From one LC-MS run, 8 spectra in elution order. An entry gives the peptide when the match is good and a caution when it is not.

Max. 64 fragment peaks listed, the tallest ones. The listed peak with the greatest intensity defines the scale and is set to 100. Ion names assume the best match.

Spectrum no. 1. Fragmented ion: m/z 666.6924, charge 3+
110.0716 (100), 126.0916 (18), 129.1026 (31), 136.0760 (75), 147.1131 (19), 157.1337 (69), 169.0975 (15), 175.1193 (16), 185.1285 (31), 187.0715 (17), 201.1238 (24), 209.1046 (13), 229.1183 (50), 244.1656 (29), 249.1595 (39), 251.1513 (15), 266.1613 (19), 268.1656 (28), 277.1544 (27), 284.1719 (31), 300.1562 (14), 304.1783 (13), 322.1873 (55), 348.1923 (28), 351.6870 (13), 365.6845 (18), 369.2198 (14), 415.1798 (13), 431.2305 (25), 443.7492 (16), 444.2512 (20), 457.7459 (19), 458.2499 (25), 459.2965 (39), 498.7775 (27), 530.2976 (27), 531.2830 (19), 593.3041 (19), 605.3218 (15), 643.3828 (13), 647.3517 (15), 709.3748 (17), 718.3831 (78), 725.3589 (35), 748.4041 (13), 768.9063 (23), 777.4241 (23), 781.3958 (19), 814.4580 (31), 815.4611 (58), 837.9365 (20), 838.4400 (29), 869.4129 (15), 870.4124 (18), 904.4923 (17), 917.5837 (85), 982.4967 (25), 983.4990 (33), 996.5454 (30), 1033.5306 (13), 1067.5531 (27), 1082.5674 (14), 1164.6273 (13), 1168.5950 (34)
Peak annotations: y1+ +K (147.1131) | y2+ +H (284.1719) | y7+ (869.4129) | y8+ +L (982.4967) | b2+ +LA (185.1285) | b3+ +H (322.1873) | b8+ (777.4241) | b9++ +H (457.7459) | y1-H2O+ (129.1026) | y2-H2O+ (266.1613) | b3-H2O+ (304.1783) | a2+ (157.1337) | immonium H (110.0716) | b9++ iso1 (458.2499) | y7+ iso1 (870.4124) | y8+ iso1 (983.4990)
Top candidate: LAHLGDLGHVLNDEQVHK via the M+3 peak
Posterior probability: 90%
Other possibilities: none close

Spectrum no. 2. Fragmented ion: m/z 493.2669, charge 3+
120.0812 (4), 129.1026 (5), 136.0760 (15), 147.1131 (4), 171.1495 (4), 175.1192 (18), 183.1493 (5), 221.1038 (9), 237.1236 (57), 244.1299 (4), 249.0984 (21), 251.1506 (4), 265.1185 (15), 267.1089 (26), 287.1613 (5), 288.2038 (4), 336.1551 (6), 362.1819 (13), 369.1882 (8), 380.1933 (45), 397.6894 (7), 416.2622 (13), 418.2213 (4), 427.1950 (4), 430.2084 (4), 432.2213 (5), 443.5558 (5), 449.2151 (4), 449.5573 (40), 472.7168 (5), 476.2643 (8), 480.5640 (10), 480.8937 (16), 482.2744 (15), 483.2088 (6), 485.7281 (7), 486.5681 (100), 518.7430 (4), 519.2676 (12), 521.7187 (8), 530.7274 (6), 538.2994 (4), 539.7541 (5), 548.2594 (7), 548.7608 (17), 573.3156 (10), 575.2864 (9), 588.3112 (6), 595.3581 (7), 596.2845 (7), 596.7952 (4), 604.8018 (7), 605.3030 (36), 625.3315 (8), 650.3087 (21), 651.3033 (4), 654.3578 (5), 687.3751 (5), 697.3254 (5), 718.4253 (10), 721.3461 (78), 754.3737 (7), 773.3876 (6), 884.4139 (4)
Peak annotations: y1+ +R (175.1192) | y2+ +L (288.2038) | y4+ +SY (538.2994) | y5+ +S (625.3315) | y6+ +E (754.3737) | b3+ +RPD (369.1882) | b4+ +I (482.2744) | b5+ +I (595.3581) | b7-NH3++ (418.2213) | immonium Y (136.0760)
Top candidate: RPDIIQESSYLR via the M+1 peak
Posterior probability: 90%
Other possibilities: none close

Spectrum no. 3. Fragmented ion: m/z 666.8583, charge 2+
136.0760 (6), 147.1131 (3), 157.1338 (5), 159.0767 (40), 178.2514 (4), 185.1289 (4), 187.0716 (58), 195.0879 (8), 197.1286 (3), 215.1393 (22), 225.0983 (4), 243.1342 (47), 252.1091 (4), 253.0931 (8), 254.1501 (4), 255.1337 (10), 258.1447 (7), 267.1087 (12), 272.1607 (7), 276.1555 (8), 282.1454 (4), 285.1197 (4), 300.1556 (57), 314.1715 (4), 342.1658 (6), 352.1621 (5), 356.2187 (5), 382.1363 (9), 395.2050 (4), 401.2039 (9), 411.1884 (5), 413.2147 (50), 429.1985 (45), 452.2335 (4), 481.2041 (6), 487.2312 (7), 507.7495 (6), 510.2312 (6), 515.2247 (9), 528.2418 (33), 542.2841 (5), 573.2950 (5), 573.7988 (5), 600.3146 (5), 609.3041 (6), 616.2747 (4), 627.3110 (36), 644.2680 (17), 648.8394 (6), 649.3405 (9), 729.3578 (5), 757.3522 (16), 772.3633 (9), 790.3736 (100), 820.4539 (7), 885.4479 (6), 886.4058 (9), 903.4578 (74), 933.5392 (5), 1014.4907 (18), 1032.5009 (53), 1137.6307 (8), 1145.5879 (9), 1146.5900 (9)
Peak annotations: y8+ (820.4539) | y9+ +L (933.5392) | y11+ +GF (1137.6307) | b2+ +GH (195.0879) | b3+ +G (252.1091)
Top candidate: GHGFLGVTLSSTR via the M+1 peak
Posterior probability: 25%
Other possibilities: another sequence or form (prob. 75%)

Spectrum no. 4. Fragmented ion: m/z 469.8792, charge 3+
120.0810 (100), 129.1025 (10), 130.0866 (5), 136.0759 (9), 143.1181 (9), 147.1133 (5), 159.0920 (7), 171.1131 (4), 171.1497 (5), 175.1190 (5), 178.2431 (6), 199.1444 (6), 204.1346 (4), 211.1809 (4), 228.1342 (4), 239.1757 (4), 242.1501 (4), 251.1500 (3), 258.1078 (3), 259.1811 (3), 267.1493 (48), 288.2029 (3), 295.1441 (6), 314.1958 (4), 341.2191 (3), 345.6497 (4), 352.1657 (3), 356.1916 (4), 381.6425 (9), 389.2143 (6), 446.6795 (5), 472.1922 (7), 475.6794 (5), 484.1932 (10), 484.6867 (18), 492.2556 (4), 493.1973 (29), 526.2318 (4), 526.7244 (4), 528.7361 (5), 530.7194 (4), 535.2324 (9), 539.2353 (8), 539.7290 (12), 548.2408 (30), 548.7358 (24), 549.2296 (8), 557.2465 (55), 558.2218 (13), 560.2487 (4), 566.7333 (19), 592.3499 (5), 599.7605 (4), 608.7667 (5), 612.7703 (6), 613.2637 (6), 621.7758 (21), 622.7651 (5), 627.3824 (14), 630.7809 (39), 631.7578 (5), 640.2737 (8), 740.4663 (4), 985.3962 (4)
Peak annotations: y1+ +K (147.1133) | y4+ +GAN (389.2143) | y10++ (472.1922) | y11++ +L (528.7361) | y12++ +G (557.2465) | y13++ +F (630.7809) | b2+ +FF (295.1441) | b3+ +G (352.1657) | y1-H2O+ (129.1025) | y1-NH3+ (130.0866) | y12-H2O++ (548.2408) | y12-NH3++ (548.7358) | y13-H2O++ (621.7758) | a2+ (267.1493) | int. GL-CO (143.1181) | int. GL (171.1131) | int. GLG (228.1342) | immonium F (120.0810)
Top candidate: FFGLGSDGTVGANK plus a calcium ion in place of two protons (+37.947 Da), site not determined
Posterior probability: 40%
Other possibilities: another sequence or form (prob. 60%)

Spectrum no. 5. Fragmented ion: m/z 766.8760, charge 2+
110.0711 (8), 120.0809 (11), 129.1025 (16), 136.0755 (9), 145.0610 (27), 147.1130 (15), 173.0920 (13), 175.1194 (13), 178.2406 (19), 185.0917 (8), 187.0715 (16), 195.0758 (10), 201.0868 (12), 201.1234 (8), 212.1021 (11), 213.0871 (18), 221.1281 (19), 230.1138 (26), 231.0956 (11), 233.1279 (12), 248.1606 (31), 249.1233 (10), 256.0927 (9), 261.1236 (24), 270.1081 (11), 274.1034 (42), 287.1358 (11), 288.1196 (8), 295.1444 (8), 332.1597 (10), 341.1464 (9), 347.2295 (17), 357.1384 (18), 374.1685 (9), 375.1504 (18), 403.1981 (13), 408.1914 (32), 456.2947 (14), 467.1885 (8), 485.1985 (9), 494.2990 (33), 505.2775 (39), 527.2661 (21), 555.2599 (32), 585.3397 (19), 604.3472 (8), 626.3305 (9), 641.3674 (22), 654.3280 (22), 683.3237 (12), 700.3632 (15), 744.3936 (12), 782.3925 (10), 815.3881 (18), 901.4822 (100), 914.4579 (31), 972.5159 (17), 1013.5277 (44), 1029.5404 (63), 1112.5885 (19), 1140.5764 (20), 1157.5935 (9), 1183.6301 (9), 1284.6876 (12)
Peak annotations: y1+ +K (147.1130) | y2+ +T (248.1606) | y3+ +V (347.2295) | y4+ +F (494.2990) | y5+ +F (641.3674) | y7+ +PY (901.4822) | y8+ +A (972.5159) | y9+ +G (1029.5404) | y10+ +Q (1157.5935) | b2+ +SG (145.0610) | b3+ +E (274.1034) | b4+ +T (375.1504) | y1-H2O+ (129.1025) | y10-NH3+ (1140.5764) | b3-H2O+ (256.0927) | b4-H2O+ (357.1384) | b5-H2O+ (485.1985) | int. GET-H2O (270.1081) | int. TQG (287.1358) | int. GET (288.1196) | int. APY (332.1597) | int. PYF (408.1914) | int. PYFF (555.2599) | int. PYFFV (654.3280) | immonium F (120.0809) | immonium Y (136.0755)
Top candidate: SGETQGAPYFFVTK via the M+1 peak
Posterior probability: 99%
Other possibilities: none close

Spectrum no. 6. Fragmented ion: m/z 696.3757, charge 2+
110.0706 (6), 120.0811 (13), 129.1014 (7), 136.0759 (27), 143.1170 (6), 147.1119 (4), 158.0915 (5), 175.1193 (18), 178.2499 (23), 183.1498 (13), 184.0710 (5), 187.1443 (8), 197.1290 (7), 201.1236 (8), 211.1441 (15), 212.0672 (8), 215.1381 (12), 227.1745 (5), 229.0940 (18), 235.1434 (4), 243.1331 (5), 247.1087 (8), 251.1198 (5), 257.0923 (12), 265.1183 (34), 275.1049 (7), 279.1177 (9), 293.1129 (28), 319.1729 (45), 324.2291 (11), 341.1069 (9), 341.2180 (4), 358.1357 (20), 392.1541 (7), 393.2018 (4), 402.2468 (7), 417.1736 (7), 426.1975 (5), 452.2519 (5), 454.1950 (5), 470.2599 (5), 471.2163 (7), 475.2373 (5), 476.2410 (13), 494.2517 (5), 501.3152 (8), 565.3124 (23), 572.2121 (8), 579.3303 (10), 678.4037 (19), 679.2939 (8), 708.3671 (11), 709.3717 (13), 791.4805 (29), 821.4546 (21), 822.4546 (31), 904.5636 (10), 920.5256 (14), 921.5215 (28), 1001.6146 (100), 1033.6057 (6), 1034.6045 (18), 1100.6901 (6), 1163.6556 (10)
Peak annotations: y1+ +R (175.1193) | y5+ (579.3303) | y6+ +E (708.3671) | y7+ +I (821.4546) | y8+ +V (920.5256) | y9+ +L (1033.6057) | b2+ +NN (229.0940) | b3+ +E (358.1357) | b4+ +L (471.2163) | y1-NH3+ (158.0915) | y8-NH3++ (452.2519) | b2-NH3+ (212.0672) | b3-NH3+ (341.1069) | b4-NH3+ (454.1950) | immonium Y (136.0759) | y6+ iso1 (709.3717) | y7+ iso1 (822.4546) | y8+ iso1 (921.5215) | y9+ iso1 (1034.6045)
Top candidate: NNELVIEAYLGR via the M+1 peak
Posterior probability: 99%
Other possibilities: none close

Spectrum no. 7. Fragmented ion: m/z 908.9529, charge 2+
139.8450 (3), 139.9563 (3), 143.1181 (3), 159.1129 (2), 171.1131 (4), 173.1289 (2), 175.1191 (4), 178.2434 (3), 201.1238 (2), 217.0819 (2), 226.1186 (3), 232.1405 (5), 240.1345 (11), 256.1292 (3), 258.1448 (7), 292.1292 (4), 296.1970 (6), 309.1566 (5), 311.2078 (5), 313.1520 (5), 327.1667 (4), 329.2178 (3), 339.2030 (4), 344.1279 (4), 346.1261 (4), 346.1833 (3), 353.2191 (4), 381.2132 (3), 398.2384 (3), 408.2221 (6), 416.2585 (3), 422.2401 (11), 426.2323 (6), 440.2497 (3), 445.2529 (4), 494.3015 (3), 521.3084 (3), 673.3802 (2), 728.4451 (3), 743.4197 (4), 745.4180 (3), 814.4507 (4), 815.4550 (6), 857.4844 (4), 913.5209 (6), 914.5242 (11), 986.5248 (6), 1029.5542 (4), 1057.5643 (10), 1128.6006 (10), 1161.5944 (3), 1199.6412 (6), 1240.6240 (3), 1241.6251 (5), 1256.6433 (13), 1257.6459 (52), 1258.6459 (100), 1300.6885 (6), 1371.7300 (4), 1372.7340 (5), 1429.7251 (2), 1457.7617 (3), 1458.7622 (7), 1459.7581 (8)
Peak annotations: y1+ +R (175.1191) | y4+ +AAV (416.2585) | y7+ +QLA (728.4451) | y8+ +E (857.4844) | y9+ +E (986.5248) | y10+ +A (1057.5643) | y11+ +A (1128.6006) | y12+ +A (1199.6412) | y13+ +T (1300.6885) | y14+ +E (1429.7251) | b2+ +GI (171.1131) | b3+ +S (258.1448) | b3-H2O+ (240.1345) | a2+ (143.1181)
Top candidate: GISEETAAAEEQLAAAVR via the M+1 peak
Posterior probability: 90%
Other possibilities: none close

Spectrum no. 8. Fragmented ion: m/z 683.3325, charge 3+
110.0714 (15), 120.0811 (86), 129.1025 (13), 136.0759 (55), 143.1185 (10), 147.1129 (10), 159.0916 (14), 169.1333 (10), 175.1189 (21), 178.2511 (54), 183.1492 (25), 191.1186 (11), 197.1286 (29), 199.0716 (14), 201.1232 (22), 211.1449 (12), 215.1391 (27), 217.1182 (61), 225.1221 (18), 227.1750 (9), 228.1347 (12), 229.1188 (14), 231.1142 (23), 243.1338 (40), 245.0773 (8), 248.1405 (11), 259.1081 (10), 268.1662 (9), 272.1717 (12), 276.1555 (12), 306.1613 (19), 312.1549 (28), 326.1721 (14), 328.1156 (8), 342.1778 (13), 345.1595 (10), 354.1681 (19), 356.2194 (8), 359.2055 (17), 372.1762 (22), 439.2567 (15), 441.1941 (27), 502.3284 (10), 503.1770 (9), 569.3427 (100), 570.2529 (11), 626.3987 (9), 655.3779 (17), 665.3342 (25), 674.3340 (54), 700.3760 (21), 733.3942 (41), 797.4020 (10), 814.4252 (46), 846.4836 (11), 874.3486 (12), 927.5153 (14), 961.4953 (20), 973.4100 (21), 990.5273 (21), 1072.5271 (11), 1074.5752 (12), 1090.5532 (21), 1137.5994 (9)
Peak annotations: y1+ +R (175.1189) | y3+ +PS (359.2055) | y5+ +PL (569.3427) | y6+ +M (700.3760) | y7+ +N (814.4252) | y8+ +L (927.5153) | y9+ +F (1074.5752) | b8+ (874.3486) | b9+ +V (973.4100) | y3-NH3+ (342.1778) | y4-NH3++ (228.1347) | y7-NH3+ (797.4020) | a3+ (345.1595) | int. PAV (268.1662) | immonium F (120.0811) | immonium W (159.0916)
Top candidate: WGEDMSPAVFLNMPLPSR via the M+1 peak
Posterior probability: 90%
Other possibilities: none close

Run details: The sample is from Moorella thermoacetica ATCC 39073. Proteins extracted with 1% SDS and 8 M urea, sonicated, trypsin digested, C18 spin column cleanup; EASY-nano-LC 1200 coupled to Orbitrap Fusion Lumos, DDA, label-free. Sample details: strain: ATCC 39073. The proteins had been digested by trypsin. Mass spectrometer Orbitrap Fusion Lumos, fragmentation HCD.